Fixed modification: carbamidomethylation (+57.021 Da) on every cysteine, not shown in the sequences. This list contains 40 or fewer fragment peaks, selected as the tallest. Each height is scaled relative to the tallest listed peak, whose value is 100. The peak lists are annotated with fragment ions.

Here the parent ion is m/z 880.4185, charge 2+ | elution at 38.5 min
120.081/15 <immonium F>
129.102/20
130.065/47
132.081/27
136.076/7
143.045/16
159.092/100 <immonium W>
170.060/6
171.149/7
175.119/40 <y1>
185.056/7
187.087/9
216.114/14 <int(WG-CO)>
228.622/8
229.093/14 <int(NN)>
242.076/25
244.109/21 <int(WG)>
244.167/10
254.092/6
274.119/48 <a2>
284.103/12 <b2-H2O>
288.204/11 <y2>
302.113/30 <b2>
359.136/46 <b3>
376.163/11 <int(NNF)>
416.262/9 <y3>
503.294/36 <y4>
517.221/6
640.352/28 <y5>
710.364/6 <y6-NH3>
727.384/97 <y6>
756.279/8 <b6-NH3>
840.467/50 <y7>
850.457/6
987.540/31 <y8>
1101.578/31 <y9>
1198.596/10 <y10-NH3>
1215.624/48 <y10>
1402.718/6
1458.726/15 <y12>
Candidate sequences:
#1 DWGWNNFISHSQLR (confidence 99%)
PTMs: none | Organism: Gallus gallus

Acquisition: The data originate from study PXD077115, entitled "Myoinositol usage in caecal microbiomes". The biological material was derived from Gallus gallus. Sample conditions: material: enrichment culture cell pellet from caecal digesta; treatment: 13C-labelled myo-inositol, 1 mM; dose: 1 mM; time: 8 hour incubation; medium: anaerobic minimal medium, 39 °C. For digestion, trypsin was used. The measurements used Q Exactive HF as the mass spectrometer and HCD for fragmentation.